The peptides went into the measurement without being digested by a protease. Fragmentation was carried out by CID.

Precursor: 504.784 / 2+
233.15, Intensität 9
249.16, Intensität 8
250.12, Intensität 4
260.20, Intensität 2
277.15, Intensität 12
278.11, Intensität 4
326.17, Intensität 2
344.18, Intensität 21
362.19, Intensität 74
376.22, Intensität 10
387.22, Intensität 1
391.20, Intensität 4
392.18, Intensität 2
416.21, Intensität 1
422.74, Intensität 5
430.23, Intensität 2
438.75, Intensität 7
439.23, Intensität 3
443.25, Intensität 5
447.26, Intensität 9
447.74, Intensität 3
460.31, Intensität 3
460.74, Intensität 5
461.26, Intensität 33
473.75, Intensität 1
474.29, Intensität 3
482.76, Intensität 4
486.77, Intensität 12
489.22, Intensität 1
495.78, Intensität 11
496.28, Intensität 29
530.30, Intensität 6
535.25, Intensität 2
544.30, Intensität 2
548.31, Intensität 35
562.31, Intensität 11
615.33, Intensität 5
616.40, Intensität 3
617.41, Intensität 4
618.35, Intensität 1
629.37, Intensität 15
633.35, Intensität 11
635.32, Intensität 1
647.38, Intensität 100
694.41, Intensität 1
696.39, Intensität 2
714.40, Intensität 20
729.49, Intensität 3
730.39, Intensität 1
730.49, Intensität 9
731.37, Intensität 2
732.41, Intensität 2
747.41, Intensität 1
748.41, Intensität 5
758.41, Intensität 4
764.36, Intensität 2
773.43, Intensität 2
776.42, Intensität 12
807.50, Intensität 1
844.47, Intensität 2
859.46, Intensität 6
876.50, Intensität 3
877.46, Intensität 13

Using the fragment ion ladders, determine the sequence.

Precursor m/z 504.784, charge 2+, neutral mass 1007.553 Da.

The y ladder begins at 19.018 (water plus a proton) and is read from the C-terminus:
y2 233.15: +214.13 = possibly L/I + T
y3 362.19: +129.04 = E
y4 461.26: +99.07 = V
y5 562.31: +101.05 = T
y6 633.35: +71.04 = A
y7 732.41: +99.06 = V
MH+ - last y ion: 276.15 = possibly L/I + Y

b ions read from the N-terminal end; the starting point is a proton (1.007):
b2 277.15: +276.14 = possibly L/I + Y
b3 376.22: +99.07 = V
b4 447.26: +71.04 = A
b5 548.31: +101.05 = T
b6 647.38: +99.07 = V
b7 776.42: +129.04 = E
b8 877.46: +101.04 = T
MH+ less water exceeds the last b ion by 113.09, corresponding to L/I

From these steps alone: <gap 276.14>VATVETL. Mass does not tell L from I, so L stands for either.

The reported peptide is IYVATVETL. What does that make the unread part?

- IY: calculated 276.147, observed 276.14
Whole peptide: calculated 1007.554 Da, measured 1007.553.

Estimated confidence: secure
Matched peaks: 647.38 b6, 362.19 y3, 548.31 b5, 461.26 y4, 344.18 y3-H2O, 714.40 y7-H2O, 629.37 b6-H2O, 877.46 b8, 277.15 b2, 776.42 b7, 562.31 y5, 495.78 parent-H2O(2+), 633.35 y6, 376.22 b3, 233.15 y2, 447.26 b4, 249.16 a2, 859.46 b8-H2O, 530.30 b5-H2O, 443.25 y4-H2O, 615.33 y6-H2O, 758.41 b7-H2O, 544.30 y5-H2O, 732.41 y7
Apparently also in the isolation window: NYITAALKL (2+), giving 260.20 y2, 278.11 b2, 391.20 b3, 616.40 y6, 729.49 y7, 747.41 b7